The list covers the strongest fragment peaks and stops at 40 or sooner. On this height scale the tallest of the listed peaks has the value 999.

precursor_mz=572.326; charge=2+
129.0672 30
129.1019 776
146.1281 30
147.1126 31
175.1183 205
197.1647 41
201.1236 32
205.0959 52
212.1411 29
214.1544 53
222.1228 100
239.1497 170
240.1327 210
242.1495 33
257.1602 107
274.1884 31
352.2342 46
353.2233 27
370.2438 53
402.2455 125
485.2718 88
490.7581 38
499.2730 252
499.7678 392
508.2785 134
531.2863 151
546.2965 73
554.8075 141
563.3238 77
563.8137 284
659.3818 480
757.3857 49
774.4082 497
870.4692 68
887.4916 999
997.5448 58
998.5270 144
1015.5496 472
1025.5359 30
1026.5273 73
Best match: KQLDKEQVR (99%)
Bonds covered: 8 of 8; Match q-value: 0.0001; Organism: Homo sapiens; Order not fixed by the main ion series: none
Peak labels: y7 887.4916, y6 774.4082, y5 659.3818, y8 1015.5496, y8-NH3++ 499.7678, parent-NH3++ 563.8137, y8-H2O++ 499.2730, b2-NH3 240.1327, y1 175.1183, b2-H2O 239.1497, y4 531.2863, y8-NH3 998.5270, y8++ 508.2785, y3 402.2455, b2 257.1602, b4 485.2718, parent-H2O++ 563.3238, b7 870.4692, y8-H2O 997.5448, internal QL-CO 214.1544, b3 370.2438, y6-NH3 757.3857, b3-H2O 352.2342, internal QL 242.1495, y2 274.1884

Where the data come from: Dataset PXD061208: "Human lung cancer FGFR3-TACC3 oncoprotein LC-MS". The sample was sourced from Homo sapiens. Conditions of this sample: strain: A549; material: cell lysate immunoprecipitate; genotype: FGFR3 overexpression; extract: anti-FLAG immunoprecipitation. The proteins had been digested by trypsin. Spectra were acquired by HCD fragmentation; the instrument was Orbitrap Exploris 480.